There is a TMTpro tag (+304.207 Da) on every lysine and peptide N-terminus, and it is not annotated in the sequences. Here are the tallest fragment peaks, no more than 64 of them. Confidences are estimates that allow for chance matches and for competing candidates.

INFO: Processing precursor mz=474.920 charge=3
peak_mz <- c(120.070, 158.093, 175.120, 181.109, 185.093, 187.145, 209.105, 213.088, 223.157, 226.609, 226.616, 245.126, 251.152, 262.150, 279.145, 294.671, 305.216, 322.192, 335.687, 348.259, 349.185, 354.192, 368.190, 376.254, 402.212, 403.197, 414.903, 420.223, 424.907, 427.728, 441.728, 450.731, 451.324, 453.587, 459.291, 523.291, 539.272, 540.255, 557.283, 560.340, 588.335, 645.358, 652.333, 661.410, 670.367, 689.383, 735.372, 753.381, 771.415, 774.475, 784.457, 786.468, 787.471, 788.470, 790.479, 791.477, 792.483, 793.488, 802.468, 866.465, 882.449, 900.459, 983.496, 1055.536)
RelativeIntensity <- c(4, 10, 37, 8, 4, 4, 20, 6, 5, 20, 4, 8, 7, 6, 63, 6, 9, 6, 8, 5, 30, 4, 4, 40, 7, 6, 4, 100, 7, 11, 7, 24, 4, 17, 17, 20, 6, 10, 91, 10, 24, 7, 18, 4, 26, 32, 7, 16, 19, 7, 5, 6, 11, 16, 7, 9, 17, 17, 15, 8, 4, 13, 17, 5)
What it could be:
#1 AM(ox)ETLHASSR (0.99)
Calculated mass: 1421.7258 Da
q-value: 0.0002
Source protein: Gamma-aminobutyric acid type B receptor subunit 2 (Gabbr2, Q80T41)
Protein positions: 371-380
Organism: Mus musculus
Observed mass: 1421.738 Da
Peak assignments:
175.120 → y1
262.150 → y2
349.185 → y3
420.223 → y4
557.283 → y5
279.145 → y5^2+
670.367 → y6
335.687 → y6^2+
771.415 → y7
900.459 → y8
450.731 → y8^2+
376.254 → b1
523.291 → b2
652.333 → b3
753.381 → b4
866.465 → b5
158.093 → y1-NH3
245.126 → y2-NH3
402.212 → y4-H2O
403.197 → y4-NH3
539.272 → y5-H2O
540.255 → y5-NH3
882.449 → y8-H2O
441.728 → y8-H2O^2+
983.496 → y9-CH4SO
459.291 → b2-CH4SO
588.335 → b3-CH4SO
689.383 → b4-CH4SO
735.372 → b4-H2O
802.468 → b5-CH4SO
348.259 → a1
453.587 → prec-CH4SO^3+
181.109 → int HA-CO
209.105 → int HA
223.157 → int LH-CO
251.152 → int LH
322.192 → int LHA
305.216 → tag ion

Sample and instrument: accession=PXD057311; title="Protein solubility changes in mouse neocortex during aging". The specimen is from Mus musculus. The sample: run type: fraction series; material: neocortex; fraction: basic pH fraction 64. Cleavage enzyme: trypsin. Peptides were fragmented with HCD and the spectra were recorded on Orbitrap Exploris 480.